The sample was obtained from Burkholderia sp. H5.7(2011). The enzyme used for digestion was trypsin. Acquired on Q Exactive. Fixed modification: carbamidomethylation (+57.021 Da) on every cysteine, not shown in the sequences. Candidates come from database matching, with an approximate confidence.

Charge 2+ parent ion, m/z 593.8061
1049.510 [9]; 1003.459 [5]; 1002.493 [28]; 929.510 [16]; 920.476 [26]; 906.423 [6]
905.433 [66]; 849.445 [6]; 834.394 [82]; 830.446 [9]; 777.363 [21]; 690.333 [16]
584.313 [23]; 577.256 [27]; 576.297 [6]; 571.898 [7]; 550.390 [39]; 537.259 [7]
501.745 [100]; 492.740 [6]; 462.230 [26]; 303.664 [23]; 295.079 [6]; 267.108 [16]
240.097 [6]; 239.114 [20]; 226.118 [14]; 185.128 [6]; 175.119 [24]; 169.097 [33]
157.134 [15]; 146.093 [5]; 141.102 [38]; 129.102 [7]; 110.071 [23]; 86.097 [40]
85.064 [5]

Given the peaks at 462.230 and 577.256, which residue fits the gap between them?
Here the gap is 115.026, a match for aspartate (D) with its residue mass of 115.027.

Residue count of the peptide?
It has 12 residues.

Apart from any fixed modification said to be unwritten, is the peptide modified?
None to report.

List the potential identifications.
IAPAGSLDASER, probability 0.99

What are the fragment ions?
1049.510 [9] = ?; 1003.459 [5] = ?; 1002.493 [28] = ?; 929.510 [16] = ?; 920.476 [26] = ?; 906.423 [6] = ?
905.433 [66] = y9+; 849.445 [6] = ?; 834.394 [82] = y8+; 830.446 [9] = ?; 777.363 [21] = ?; 690.333 [16] = y6+
584.313 [23] = ?; 577.256 [27] = y5+; 576.297 [6] = ?; 571.898 [7] = ?; 550.390 [39] = ?; 537.259 [7] = y11++
501.745 [100] = y10++; 492.740 [6] = y10-H2O++; 462.230 [26] = y4+; 303.664 [23] = ?; 295.079 [6] = ?; 267.108 [16] = ?
240.097 [6] = ?; 239.114 [20] = ?; 226.118 [14] = int. PAG; 185.128 [6] = b2+; 175.119 [24] = y1+; 169.097 [33] = int. AP
157.134 [15] = a2+; 146.093 [5] = ?; 141.102 [38] = int. AP-CO; 129.102 [7] = ?; 110.071 [23] = ?; 86.097 [40] = immonium L/I
85.064 [5] = ?

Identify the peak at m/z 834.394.
The ion observed at m/z 834.394 is y8+. It represents the last 8 residues (GSLDASER), charge 1+.

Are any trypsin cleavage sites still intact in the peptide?
The peptide contains none.

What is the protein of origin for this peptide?
non-specific serine/threonine protein kinase (WS90_31990, A0A103Z3Q5, Burkholderia cepacia), residues 664 to 675; the same sequence is also encoded elsewhere (other genes: 7).